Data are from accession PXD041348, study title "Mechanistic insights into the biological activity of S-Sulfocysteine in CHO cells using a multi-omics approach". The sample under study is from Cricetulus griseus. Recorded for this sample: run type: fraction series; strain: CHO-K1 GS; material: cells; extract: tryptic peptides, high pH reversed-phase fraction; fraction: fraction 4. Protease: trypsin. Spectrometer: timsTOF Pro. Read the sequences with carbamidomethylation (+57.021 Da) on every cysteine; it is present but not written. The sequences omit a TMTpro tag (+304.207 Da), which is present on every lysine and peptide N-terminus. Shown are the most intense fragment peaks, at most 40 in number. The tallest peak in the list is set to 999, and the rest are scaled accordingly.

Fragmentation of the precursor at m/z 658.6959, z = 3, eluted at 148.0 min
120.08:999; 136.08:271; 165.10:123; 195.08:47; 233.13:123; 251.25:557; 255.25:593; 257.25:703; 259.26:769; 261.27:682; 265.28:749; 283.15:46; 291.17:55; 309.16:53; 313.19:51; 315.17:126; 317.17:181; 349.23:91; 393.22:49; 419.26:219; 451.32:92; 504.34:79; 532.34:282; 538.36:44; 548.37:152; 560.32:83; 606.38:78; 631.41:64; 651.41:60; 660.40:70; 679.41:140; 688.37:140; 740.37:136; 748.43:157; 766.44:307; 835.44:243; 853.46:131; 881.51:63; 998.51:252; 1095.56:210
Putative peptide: NIFSIPYFQQTGVR (99%)
Mods: only the fixed ones | Calculated monoisotopic mass: 1973.0695 Da | Explained intensity: 37% | Backbone bonds with an ion: 9 of 13 | Measured neutral mass: 1973.066 Da | Specificity: one end was not made by the enzyme | Order not fixed by the main ion series: Q10-R14
Fragment matches: [(560.32, "y5"), (688.37, "y6"), (835.44, "y7"), (998.51, "y8"), (1095.56, "y9"), (419.26, "b1"), (532.34, "b2"), (679.41, "b3"), (766.44, "b4"), (748.43, "b4-H2O"), (504.34, "a2"), (651.41, "a3"), (120.08, "imm. F"), (136.08, "imm. Y")]